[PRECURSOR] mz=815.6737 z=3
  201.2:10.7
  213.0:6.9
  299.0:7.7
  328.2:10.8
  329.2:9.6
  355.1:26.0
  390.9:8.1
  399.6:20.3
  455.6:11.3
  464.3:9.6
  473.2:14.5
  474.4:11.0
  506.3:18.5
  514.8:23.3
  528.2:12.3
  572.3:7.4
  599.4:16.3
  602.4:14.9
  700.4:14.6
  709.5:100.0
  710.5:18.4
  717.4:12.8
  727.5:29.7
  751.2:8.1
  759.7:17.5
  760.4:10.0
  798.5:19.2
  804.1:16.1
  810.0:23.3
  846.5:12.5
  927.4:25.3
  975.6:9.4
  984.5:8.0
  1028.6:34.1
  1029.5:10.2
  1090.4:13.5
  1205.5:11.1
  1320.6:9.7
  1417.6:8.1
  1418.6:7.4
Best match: NREQAQAETPDDDEEDEGSGPR
Confidence: 0.99
Next best: -
PTMs: none | Formula: C94H145N31O46 | Theoretical neutral mass: 2443.9960 Da | Intensity explained: 71% | Backbone bonds with an ion: 13 of 21 | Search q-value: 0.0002
Assigned peaks:
mz,ion
399.6,b7++
464.3,b8++
473.2,y5+
514.8,b9++
528.2,b4+
599.4,b5+
602.4,y6+
700.4,y7-NH3+ or y13-H2O++
709.5,y13++
717.4,y7+
727.5,b6+ or b13-NH3++
759.7,y14++
798.5,b7+
810.0,parent-H2O+++
846.5,y8+
927.4,b8+
975.6,y9+
1028.6,b9+
1029.5,b9+ 13C
1090.4,y10+
1205.5,y11+
1320.6,y12+
1417.6,y13+
1418.6,y13+ 13C

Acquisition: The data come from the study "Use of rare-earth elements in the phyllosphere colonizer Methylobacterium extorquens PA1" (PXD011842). Sample organism: Methylorubrum extorquens PA1. Recorded for this sample: strain: PA1; material: bacterial cells. The digest was prepared with trypsin. MS instrument: Orbitrap Fusion | fragmentation: HCD. The fragment scans are low resolution (about ±0.5 m/z).